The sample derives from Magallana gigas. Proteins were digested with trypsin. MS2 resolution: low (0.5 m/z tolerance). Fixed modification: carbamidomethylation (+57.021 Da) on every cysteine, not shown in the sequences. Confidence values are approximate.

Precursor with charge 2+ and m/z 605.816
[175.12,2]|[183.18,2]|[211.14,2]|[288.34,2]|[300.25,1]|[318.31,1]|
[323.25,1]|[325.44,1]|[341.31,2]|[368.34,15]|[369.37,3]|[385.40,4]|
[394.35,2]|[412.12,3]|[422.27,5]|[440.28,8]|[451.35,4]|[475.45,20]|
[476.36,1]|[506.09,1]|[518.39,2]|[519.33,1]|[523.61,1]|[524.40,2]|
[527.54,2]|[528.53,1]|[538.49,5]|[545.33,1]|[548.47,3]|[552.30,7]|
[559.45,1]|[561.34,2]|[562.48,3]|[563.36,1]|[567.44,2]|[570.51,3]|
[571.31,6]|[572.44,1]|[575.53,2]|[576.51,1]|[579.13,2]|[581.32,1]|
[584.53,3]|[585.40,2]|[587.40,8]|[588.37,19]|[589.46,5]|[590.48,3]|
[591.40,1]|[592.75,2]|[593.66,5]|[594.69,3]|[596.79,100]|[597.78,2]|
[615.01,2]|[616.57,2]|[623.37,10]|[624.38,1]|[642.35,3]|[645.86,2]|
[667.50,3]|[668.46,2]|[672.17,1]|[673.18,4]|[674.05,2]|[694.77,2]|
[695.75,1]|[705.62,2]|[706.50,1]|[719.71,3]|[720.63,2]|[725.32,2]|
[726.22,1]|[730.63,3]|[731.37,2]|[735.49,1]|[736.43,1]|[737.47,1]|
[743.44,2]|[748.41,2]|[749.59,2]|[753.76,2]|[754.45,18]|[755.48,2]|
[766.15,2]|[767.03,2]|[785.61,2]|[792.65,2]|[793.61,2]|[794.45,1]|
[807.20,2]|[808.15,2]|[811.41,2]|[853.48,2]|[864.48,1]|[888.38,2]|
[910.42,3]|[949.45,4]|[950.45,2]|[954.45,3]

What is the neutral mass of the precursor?
From (m/z − 1.00728) × 2 we get 1209.617 Da.

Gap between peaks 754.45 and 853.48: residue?
A difference of 99.03 is observed; it matches valine (V), residue mass 99.07.

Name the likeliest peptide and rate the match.
QQTVMATYIR (confidence 99%)

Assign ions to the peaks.
288.34 -> y2 | 440.28 -> b4-NH3 | 451.35 -> y3 | 552.30 -> y4 | 571.31 -> b5-NH3 | 572.44 -> b5-NH3 iso1 | 588.37 -> b5 | 589.46 -> b5 iso1 | 596.79 -> precursor-H2O++ | 623.37 -> y5 | 624.38 -> y5 iso1 | 642.35 -> b6-NH3 | 743.44 -> b7-NH3 | 754.45 -> y6 | 755.48 -> y6 iso1 | 853.48 -> y7 | 954.45 -> y8

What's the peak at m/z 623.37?
Peak at m/z 623.37, assigned y5: the last 5 residues (ATYIR), charge 1+.

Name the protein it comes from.
Phosphoinositide phospholipase C (A0A8W8NCW9), residues 422 to 431 (shared; other genes: 8).